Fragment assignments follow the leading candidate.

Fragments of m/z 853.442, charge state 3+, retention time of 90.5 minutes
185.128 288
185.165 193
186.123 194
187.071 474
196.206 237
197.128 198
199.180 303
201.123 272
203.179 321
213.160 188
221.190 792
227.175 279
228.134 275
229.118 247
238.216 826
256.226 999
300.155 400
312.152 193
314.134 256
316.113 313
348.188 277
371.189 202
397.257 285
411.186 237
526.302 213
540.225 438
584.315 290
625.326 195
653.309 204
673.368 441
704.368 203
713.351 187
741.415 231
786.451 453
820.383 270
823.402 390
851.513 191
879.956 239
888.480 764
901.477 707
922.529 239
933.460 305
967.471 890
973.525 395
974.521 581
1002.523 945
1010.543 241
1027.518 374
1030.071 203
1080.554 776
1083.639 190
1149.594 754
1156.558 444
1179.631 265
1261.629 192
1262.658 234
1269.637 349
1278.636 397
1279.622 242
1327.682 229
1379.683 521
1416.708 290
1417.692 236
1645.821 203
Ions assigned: y3 (397.257) | y4 (526.302) | y5 (673.368) | y6 (786.451) | y7 (901.477) | y8 (1002.523) | y9 (1149.594) | y10 (1278.636) | y11 (1379.683) | b4 (411.186) | b5 (540.225) | b6 (653.309) | b9 (967.471) | b10 (1080.554) | b11 (1179.631) | b12-H2O (1262.658) | a2 (197.128) | internal IGE (300.155) | internal GEE (316.113)
Peptide matches: {"(pyro)-QIGEEIGKEIVTEFTDLFEHLK": 0.99}
Modifications: cyclisation to pyroglutamate on the N-terminus; Molecular formula: C117H180N26O38; Bonds covered: 14 of 21; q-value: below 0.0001; Observed mass: 2557.304 Da

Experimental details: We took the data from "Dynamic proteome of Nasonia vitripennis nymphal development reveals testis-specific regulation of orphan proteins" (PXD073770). Sample source (organism): Nasonia vitripennis. Protein digestion was performed with trypsin. Instrument for these spectra: Q Exactive HF.